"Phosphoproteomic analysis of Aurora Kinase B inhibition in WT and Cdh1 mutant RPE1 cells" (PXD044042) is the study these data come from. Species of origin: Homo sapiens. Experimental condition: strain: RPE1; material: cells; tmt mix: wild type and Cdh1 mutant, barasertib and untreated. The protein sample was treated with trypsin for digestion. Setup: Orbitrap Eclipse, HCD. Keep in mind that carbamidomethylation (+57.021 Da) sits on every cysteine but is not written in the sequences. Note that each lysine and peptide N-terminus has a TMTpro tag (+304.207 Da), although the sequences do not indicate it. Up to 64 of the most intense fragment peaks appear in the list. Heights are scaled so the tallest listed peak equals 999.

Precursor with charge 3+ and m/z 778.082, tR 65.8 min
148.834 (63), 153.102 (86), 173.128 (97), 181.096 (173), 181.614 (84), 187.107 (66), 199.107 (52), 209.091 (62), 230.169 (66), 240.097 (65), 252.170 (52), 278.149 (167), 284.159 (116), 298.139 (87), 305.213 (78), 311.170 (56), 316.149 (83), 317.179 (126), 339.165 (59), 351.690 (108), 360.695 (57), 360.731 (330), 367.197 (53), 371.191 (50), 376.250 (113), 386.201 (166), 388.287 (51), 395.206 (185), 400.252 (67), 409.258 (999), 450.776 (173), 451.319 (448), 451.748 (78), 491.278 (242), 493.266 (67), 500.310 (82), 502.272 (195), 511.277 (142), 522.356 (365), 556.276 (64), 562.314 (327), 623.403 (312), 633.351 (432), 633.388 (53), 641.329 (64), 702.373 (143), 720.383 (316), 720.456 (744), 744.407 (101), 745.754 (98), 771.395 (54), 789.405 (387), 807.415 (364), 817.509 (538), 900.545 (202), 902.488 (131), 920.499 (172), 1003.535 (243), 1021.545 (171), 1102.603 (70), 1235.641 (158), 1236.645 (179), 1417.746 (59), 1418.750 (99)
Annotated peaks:
451.32	y1
522.36	y2
623.40	y3
720.46	y4
360.73	y4++
817.51	y5
409.26	y5++
376.25	b1
491.28	b2
562.31	b3
633.35	b4
720.38	b5
807.42	b6
920.50	b7
1021.55	b8
1235.64	b10
400.25	y5-H2O++
900.55	y6-H3PO4
450.78	y6-H3PO4++
500.31	y7-H3PO4++
702.37	b5-H2O
789.41	b6-H2O
902.49	b7-H2O
1003.54	b8-H2O
1102.60	b9-H2O
1417.75	b12-H3PO4
181.10	int(PT-H2O)
199.11	int(PT)
298.14	int(TVD-H2O)
316.15	int(TVD)
367.20	int(PPTA)
305.21	whole tag
1236.65	b10 M+1
1418.75	b12-H3PO4 M+1
Possible peptides:
1) ADAASSLTVDVT(+79.97)PPTAK (0.99)
Modified residues: phosphorylation on T12; Molecular formula: C86[13C]14H169N20[15N]4O36P; Cleavages seen: 14 of 16; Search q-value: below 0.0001; Taxon: Homo sapiens; Neutral mass: 2331.224 Da